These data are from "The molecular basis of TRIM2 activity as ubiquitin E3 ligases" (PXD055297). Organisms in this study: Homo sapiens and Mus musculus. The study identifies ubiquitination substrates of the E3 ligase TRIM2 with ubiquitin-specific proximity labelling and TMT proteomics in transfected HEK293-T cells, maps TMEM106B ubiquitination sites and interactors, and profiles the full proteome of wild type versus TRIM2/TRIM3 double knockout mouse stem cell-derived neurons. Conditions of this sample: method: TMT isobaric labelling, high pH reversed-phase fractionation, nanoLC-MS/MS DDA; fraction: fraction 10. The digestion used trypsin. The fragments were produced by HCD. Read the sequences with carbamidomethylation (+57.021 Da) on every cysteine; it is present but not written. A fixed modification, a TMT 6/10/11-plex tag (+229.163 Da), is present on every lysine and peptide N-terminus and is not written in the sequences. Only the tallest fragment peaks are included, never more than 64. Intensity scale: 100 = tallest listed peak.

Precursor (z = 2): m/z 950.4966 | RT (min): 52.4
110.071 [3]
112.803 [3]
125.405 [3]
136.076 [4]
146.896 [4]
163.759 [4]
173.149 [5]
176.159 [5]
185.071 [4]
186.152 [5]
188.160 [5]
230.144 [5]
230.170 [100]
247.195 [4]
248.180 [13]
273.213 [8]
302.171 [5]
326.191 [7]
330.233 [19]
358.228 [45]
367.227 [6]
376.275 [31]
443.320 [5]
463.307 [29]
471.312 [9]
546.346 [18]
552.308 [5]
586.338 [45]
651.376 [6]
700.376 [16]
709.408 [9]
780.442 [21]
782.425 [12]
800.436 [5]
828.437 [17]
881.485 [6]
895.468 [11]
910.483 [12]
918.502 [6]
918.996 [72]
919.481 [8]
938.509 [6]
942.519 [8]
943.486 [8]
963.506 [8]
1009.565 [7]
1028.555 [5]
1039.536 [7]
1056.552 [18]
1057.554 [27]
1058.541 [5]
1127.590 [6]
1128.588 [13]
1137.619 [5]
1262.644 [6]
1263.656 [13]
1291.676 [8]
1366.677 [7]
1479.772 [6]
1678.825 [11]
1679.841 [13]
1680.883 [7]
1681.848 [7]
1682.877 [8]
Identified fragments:
y1 +K	376.275
y2 +S	463.307
b1 +Q	358.228
b2 +L	471.312
b3 +D	586.338
b4 +N	700.376
b5 +Q	828.437
b7 +LD	1056.552
b8 +A	1127.590
y3-64	546.346
y4-64	709.408
y5-64	780.442
y6-64	895.468
a1	330.233
a2	443.320
a7	1028.555
precursor-64^2+	918.502
imm Y	136.076
cleaved tag	230.170
Candidate peptides:
#1 QLDNQLDAYM(+15.99)SK | 99%
Mods: oxidation on M10; Theoretical neutral mass: 1898.9814 Da; Error: -1.4 ppm; Matched intensity: 51%; Backbone bonds with an ion: 9 of 11; Observed mass: 1898.979 Da; Termini: one end was not made by the enzyme